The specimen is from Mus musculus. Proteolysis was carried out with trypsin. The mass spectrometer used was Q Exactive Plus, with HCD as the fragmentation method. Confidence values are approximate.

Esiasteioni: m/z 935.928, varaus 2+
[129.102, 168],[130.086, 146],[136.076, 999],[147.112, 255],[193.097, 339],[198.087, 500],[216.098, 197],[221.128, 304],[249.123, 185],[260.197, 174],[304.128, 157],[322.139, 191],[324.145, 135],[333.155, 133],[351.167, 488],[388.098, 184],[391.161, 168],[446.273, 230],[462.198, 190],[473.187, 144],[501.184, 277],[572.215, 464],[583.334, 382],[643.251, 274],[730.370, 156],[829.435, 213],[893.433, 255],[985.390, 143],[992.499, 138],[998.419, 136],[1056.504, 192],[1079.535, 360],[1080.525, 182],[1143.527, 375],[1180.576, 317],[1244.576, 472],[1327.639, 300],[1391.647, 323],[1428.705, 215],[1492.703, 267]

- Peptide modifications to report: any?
  Yes. On the peptide: oxidation on M11.

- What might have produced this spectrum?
  ASGYTFTSYWM[Oxidation]QWVK
Probability: 0.99

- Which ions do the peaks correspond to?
  - y1-H2O, 129.102
- y1-NH3, 130.086
- Y immonium, 136.076
- y1, 147.112
- b3-H2O, 198.087
- b3, 216.098
- int(GYT-H2O), 304.128
- int(GYT), 322.139
- b5-H2O, 462.198
- y6-CH4SO, 829.435
- y6, 893.433
- y7-CH4SO, 992.499
- y7, 1056.504
- y8-CH4SO, 1079.535
- y8, 1143.527
- y9-CH4SO, 1180.576
- y9, 1244.576
- y10-CH4SO, 1327.639
- y10, 1391.647
- y11, 1492.703